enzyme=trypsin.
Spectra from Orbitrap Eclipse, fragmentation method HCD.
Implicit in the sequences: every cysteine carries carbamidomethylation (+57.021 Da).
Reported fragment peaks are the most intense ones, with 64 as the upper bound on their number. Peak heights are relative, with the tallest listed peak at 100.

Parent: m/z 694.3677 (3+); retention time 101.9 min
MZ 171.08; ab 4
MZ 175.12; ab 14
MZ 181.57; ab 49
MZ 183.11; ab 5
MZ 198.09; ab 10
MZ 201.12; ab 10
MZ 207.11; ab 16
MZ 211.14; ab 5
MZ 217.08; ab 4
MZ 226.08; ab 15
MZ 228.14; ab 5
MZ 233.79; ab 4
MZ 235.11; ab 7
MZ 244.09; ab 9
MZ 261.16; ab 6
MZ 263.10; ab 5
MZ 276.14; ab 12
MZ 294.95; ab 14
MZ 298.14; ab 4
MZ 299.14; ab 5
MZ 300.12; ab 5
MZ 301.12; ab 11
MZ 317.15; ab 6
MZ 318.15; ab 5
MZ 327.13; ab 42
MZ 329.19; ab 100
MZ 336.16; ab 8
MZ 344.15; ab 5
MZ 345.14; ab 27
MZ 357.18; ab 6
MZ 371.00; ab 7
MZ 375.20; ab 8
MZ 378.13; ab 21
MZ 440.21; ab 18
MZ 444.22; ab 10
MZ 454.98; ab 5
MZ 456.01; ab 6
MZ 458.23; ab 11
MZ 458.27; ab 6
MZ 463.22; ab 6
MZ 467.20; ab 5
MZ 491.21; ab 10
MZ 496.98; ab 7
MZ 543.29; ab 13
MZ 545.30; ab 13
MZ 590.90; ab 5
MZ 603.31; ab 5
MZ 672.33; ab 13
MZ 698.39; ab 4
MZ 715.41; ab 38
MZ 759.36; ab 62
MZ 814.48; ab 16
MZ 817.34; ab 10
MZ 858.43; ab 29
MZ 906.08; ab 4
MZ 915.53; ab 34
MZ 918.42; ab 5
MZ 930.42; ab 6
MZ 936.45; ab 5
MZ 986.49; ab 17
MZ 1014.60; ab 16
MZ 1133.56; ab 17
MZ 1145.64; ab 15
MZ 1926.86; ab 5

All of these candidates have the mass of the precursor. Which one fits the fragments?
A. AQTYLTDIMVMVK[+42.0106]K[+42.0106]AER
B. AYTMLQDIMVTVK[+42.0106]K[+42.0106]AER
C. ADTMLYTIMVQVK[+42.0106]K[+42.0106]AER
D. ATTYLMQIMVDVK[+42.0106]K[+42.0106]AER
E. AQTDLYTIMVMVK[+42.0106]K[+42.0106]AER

Answer: B
Matched b and y ion counts: 5 for A, 13 for B, 5 for C, 5 for D and 5 for E.

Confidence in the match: 0.90
Annotated peaks: {"y1": 175.12, "a2": 207.11, "b2": 235.11, "b3-H2O": 318.15, "b3": 336.16, "internal LQD": 357.18, "y3": 375.20, "y7²⁺": 458.27, "b4": 467.20, "y4": 545.30, "y5-NH3": 698.39, "y5": 715.41, "y6": 814.48, "y7": 915.53, "b8": 936.45, "y8": 1014.60, "y9": 1145.64}